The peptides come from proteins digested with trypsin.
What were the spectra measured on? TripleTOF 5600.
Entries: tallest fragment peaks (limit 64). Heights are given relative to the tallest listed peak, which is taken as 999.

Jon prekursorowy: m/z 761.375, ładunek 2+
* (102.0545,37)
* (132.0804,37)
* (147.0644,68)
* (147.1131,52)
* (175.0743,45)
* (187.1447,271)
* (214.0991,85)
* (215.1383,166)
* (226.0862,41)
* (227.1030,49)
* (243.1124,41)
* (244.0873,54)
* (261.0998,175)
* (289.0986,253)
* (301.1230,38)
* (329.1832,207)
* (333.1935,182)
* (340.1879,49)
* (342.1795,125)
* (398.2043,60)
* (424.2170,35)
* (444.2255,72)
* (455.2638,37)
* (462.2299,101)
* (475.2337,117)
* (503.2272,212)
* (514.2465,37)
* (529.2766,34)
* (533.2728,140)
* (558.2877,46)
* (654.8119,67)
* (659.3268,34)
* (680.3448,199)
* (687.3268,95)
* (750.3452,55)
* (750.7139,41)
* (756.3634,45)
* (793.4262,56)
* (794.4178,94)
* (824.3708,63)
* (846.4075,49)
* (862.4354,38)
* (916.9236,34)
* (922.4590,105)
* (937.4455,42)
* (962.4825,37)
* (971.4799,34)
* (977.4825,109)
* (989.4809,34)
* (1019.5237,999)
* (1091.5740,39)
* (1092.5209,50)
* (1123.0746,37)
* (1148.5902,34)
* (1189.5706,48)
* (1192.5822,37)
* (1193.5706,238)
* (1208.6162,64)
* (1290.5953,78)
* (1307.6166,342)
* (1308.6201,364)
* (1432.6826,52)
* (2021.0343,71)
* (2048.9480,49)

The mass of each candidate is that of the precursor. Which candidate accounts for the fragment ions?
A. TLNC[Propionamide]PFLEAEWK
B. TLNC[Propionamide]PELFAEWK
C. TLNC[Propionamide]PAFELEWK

Pick B, TLNC[Propionamide]PELFAEWK. Matched b and y ions stand at 13 for A, 15 for B and 11 for C.

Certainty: almost certain, 99%
Explained peaks: y8 (1019.5237) | y10 isotope (1308.6201) | y10 (1307.6166) | a2 (187.1447) | int. NC[Propionamide] (289.0986) | y9 (1193.5706) | b4 (503.2272) | b3 (329.1832) | y5 (680.3448) | y2 (333.1935) | b2 (215.1383) | y4 (533.2728) | a4 (475.2337) | y7 (922.4590) | y3 (462.2299) | y10-NH3 (1290.5953) | y3-H2O (444.2255) | y6 (793.4262) | y1 (147.1131) | int. PE (227.1030) | int. PEL (340.1879) | b10 (1189.5706) | E immonium (102.0545) | b8 (989.4809) | b8-H2O (971.4799)